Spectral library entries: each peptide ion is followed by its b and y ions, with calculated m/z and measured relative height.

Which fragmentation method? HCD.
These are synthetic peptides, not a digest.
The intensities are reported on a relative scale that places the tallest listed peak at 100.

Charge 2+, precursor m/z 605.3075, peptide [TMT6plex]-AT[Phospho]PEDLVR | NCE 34
[728.394, 100.0] y6
[387.271, 55.0] y3
[175.119, 48.0] y1
[482.221, 28.0] b2
[301.207, 17.0] b1
[502.298, 15.0] y4
[823.344, 12.0] b5
[936.428, 5.0] b6
[274.187, 4.0] y2
[455.208, 4.0] y7++
[708.317, 2.0] b4
[1035.496, 2.0] b7

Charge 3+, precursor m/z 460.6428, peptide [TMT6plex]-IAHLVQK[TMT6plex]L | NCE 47
[414.291, 100.0] b2
[343.254, 45.0] b1
[551.350, 25.0] b3
[415.289, 16.0] y5++
[276.179, 14.0] b3++
[489.360, 9.0] y2
[617.418, 5.0] y3
[716.487, 2.0] y4
[664.434, 1.0] b4

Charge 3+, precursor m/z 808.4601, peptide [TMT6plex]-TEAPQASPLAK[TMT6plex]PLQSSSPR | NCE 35
[871.463, 100.0] y8
[531.298, 95.0] b3
[460.260, 69.0] b2
[947.041, 40.0] y16++
[776.959, 38.0] b11++
[755.451, 36.0] y12++
[914.478, 34.0] b7
[1509.895, 32.0] y12
[756.409, 30.0] b5
[827.446, 25.0] b6
[331.218, 20.0] b1
[1299.758, 19.0] y10
[1228.721, 15.0] y9
[650.383, 13.0] y10++
[1124.615, 13.0] b9
[272.172, 12.0] y2
[1596.927, 12.0] y13
[533.268, 11.0] y5
[798.967, 11.0] y13++
[982.560, 11.0] y17++
[614.864, 10.0] y9++
[175.119, 9.0] y1
[661.326, 9.0] y6
[834.486, 9.0] y14++
[1125.131, 8.0] b18++
[1195.652, 8.0] b10
[1667.964, 8.0] y14
[1412.842, 7.0] y11
[628.350, 6.0] b4
[1893.076, 6.0] y16
[359.204, 5.0] y3
[446.236, 5.0] y4
[774.410, 5.0] y7
[1047.081, 5.0] y18++
[1076.604, 5.0] b17++
[898.515, 4.0] y15++
[882.027, 3.0] b13++
[946.056, 3.0] b14++
[706.925, 2.0] y11++
[825.485, 2.0] b12++
[989.572, 2.0] b15++
[1033.088, 2.0] b16++
[1796.023, 2.0] y15
[1011.531, 1.0] b8

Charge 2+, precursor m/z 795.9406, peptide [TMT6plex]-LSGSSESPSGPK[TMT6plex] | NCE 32
[714.435, 100.0] y5
[473.328, 89.0] y2
[343.254, 83.0] b1
[801.467, 68.0] y6
[790.414, 67.0] b6
[877.446, 62.0] b7
[1248.627, 60.0] y11
[530.350, 47.0] y3
[430.286, 35.0] b2
[1118.553, 32.0] b10
[574.340, 26.0] b4
[1017.541, 26.0] y8
[1061.531, 26.0] b9
[376.276, 24.0] y1
[661.372, 23.0] b5
[1161.595, 23.0] y10

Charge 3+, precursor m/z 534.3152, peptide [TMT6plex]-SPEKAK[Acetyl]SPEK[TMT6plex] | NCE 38
[602.371, 100.0] y3
[689.403, 75.0] y4
[376.276, 35.0] y1
[301.689, 34.0] y3++
[505.318, 24.0] y2
[336.200, 19.0] b4++
[456.771, 19.0] b6++
[671.393, 17.0] b4
[742.430, 14.0] b5
[859.509, 8.0] y5
[371.718, 6.0] b5++
[500.287, 6.0] b7++
[912.535, 6.0] b6
[930.546, 5.0] y6
[345.205, 4.0] y4++
[543.298, 4.0] b3
[317.202, 3.0] b1
[999.567, 3.0] b7

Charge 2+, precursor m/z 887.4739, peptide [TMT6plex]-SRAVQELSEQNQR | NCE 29
[175.119, 100.0] y1
[545.279, 94.2] y4
[1229.669, 78.2] b9
[874.438, 63.2] y7
[1301.644, 60.9] y11
[900.510, 58.6] b6
[1599.829, 54.0] b12
[800.418, 50.6] b12++
[473.303, 37.9] b2
[736.389, 29.9] b11++
[303.178, 21.8] y2
[679.367, 21.8] b10++
[1471.770, 21.8] b11
[1013.594, 20.7] b7
[1357.727, 20.7] b10
[1131.539, 19.5] y9
[761.354, 18.4] y6
[771.467, 16.1] b5
[643.409, 14.9] b4
[1100.626, 14.9] b8
[1003.480, 13.8] y8
[317.202, 11.5] b1
[417.220, 11.5] y3
[615.338, 11.5] b9++
[729.376, 11.5] y12++
[550.817, 10.3] b8++
[450.759, 9.2] b6++
[674.322, 9.2] y5
[544.340, 8.0] b3
[507.301, 5.7] b7++

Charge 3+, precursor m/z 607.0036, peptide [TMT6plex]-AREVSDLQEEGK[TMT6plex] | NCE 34
[444.243, 100.0] b6++
[433.297, 26.8] y2
[564.814, 24.4] b8++
[562.340, 17.1] y3
[629.335, 12.2] b9++
[691.382, 12.2] y4
[500.785, 9.8] b7++
[376.276, 4.9] y1
[693.857, 4.9] b10++
[887.478, 4.9] b6
[932.525, 4.9] y6
[293.679, 2.4] b3++

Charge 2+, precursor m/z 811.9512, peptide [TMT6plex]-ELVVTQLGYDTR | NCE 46
[276.167, 100.0] y2
[359.213, 77.0] b1
[472.297, 59.0] b2
[571.365, 51.0] b3
[175.119, 38.0] y1
[670.434, 18.0] b4
[771.481, 6.0] b5
[724.362, 3.0] y6
[899.540, 3.0] b6
[391.194, 2.0] y3
[611.278, 2.0] y5
[1052.537, 2.0] y9
[953.469, 1.0] y8
[1151.605, 1.0] y10

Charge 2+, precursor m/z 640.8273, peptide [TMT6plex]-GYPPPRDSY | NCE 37
[450.255, 100.0] b2
[831.400, 67.0] y7
[287.192, 29.0] b1
[506.774, 20.0] b7++
[734.347, 17.0] y6
[547.308, 13.0] b3
[449.261, 11.0] b6++
[994.463, 9.0] y8
[637.294, 8.0] y5
[550.290, 7.0] b8++
[182.081, 6.0] y1
[269.113, 3.0] y2
[367.677, 2.0] y6++
[540.241, 2.0] y4
[384.140, 1.0] y3
[416.203, 1.0] y7++

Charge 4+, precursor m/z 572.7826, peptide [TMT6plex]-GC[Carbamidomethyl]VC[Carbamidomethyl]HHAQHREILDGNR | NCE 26
[654.842, 100.0] y11++
[723.371, 84.0] y12++
[346.183, 75.0] y3
[706.321, 68.0] b4
[482.583, 48.0] y12+++
[843.380, 47.0] b5
[175.119, 39.0] y1
[546.291, 39.0] b3
[447.222, 30.0] b2
[648.316, 25.0] b14+++
[619.323, 24.0] y10++
[528.270, 23.0] y13+++
[816.421, 22.0] y7
[791.901, 20.0] y13++
[490.723, 17.0] b6++
[574.294, 17.0] y5
[555.294, 15.0] y9++
[526.242, 13.0] b7++
[534.584, 13.0] b11+++
[461.210, 11.0] y4
[705.337, 10.0] b16+++
[422.194, 9.0] b5++
[687.378, 9.0] y6
[572.279, 8.0] b12+++
[590.271, 7.0] b8++
[871.916, 7.0] y14++
[491.570, 6.0] b10+++
[609.973, 6.0] b13+++
[801.372, 6.0] b11++
[658.801, 5.0] b9++
[289.162, 4.0] y2
[581.613, 4.0] y14+++
[667.980, 4.0] y16+++
[413.218, 3.0] y10+++
[486.765, 3.0] y8++
[287.192, 2.0] b1